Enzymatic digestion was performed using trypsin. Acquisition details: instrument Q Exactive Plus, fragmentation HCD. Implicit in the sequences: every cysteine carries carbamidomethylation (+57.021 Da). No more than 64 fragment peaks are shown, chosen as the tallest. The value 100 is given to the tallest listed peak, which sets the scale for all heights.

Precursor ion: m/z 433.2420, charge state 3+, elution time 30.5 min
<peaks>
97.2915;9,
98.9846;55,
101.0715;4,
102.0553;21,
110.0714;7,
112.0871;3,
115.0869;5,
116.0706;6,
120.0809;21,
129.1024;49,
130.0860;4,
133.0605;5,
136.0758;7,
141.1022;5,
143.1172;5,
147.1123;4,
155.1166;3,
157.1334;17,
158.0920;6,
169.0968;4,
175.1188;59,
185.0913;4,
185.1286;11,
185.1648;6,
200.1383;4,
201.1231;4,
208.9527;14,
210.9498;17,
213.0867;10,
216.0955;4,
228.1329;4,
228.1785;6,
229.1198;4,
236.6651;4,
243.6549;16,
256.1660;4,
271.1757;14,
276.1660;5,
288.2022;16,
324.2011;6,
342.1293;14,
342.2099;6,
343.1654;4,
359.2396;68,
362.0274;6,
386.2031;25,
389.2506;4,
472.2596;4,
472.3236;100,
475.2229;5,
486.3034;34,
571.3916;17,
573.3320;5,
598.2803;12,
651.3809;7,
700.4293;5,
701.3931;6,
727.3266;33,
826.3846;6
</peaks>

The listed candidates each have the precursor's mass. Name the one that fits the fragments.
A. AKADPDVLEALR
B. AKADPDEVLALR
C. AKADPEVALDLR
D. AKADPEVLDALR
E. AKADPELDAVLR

B = AKADPDEVLALR. Matched b and y ions stand at 8 for A, 13 for B, 5 for C, 6 for D and 6 for E.

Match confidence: 99%
Peaks accounted for: 175.12 y1 | 288.20 y2 | 359.24 y3 | 472.32 y4 | 236.67 y4^2 | 571.39 y5 | 700.43 y6 | 200.14 b2 | 271.18 b3 | 386.20 b4 | 598.28 b6 | 727.33 b7 | 826.38 b8 | 158.09 y1-NH3 | 342.21 y3-NH3 | 185.09 b4-NH3^2 | 157.13 int. LA-CO | 185.13 int. LA | 201.12 int. EV-CO | 213.09 int. DP | 229.12 int. EV | 342.13 int. PDE | 102.06 immonium E | 112.09 immonium R-NH3